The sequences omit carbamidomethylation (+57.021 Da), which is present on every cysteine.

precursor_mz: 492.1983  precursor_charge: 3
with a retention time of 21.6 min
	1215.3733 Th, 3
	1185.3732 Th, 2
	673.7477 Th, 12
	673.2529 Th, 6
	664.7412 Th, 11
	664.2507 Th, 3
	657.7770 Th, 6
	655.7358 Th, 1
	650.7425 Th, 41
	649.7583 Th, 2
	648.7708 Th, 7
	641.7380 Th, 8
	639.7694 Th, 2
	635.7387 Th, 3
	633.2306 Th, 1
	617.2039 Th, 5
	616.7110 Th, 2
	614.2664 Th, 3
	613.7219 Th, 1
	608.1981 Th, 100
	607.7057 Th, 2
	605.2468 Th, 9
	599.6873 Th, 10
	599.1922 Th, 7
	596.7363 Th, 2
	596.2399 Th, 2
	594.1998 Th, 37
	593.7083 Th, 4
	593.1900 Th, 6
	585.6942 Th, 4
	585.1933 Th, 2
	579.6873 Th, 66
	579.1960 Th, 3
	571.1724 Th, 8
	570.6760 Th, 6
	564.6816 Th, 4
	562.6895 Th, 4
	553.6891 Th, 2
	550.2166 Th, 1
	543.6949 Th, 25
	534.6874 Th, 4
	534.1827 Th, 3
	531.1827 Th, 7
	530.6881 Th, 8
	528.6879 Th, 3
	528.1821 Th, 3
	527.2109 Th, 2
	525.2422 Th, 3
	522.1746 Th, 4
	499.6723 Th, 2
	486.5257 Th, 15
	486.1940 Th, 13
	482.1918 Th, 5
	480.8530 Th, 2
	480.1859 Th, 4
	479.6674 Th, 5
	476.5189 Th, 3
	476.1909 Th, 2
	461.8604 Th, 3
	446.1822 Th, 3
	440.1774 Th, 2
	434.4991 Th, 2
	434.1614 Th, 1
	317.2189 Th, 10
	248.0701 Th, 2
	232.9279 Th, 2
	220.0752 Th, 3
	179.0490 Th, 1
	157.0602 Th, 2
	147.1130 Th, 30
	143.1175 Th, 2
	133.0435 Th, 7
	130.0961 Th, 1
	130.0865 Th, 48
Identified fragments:
130.0865 y_1-NH3
147.1130 y_1
486.5257 p-NH3+++
486.1940 p-H2O+++
317.2189 y_3
648.7708 y_12-H2O++
133.0435 a_1
657.7770 y_12++
614.2664 y_11++
220.0752 a_2
525.2422 y_10-H2O++
527.2109 y_5
248.0701 b_2
Peptide: CSCSPGWIGDGIK with a calcium ion in place of two protons (+37.947 Da); the site is not settled
Conf.: probable
Other candidates: none close
Observed mass: 1473.573 Da

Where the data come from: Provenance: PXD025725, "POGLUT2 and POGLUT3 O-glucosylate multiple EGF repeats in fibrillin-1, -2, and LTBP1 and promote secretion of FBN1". Origin (species): Homo sapiens. Recorded for this sample: strain: HEK293T; material: recombinant protein purified from conditioned medium; genotype: POGLUT2 and POGLUT3 double knockout; protein: FBN1 N-terminal fragment. Cleaved with trypsin. The instrument in this experiment was Q Exactive; ions were fragmented by HCD.